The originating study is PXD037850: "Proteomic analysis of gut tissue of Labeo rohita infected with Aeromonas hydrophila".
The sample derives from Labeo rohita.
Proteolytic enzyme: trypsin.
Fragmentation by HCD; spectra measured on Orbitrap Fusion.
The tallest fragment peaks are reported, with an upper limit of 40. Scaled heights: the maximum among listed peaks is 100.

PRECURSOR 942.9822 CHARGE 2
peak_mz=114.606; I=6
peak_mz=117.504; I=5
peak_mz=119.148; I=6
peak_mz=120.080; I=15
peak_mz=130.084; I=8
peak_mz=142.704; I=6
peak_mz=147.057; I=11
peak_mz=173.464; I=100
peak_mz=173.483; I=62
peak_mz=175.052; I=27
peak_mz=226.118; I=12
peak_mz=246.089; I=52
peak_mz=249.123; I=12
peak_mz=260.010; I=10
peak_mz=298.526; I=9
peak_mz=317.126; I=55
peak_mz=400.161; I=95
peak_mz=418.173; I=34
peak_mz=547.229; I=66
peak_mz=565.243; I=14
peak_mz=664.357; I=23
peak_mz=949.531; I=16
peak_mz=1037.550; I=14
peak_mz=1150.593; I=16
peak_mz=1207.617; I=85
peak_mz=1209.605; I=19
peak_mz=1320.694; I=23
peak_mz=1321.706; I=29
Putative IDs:
* [Carbamyl]-MAATFIGNSTAIQELFK (highly likely)
PTMs: carbamylation on the N-terminus
Theoretical neutral mass: 1883.9451 Da
Explained intensity: 70%
Neutral mass: 1883.950 Da
Peaks accounted for: 120.080 = imm(F), 130.084 = y1-17, 147.057 = a1, 175.052 = b1, 246.089 = b2, 249.123 = internal TF, 317.126 = b3, 400.161 = b4-18, 418.173 = b4, 547.229 = b5-18, 565.243 = b5, 664.357 = y5, 949.531 = y8, 1150.593 = y10, 1207.617 = y11, 1320.694 = y12, 1321.706 = y12 isotope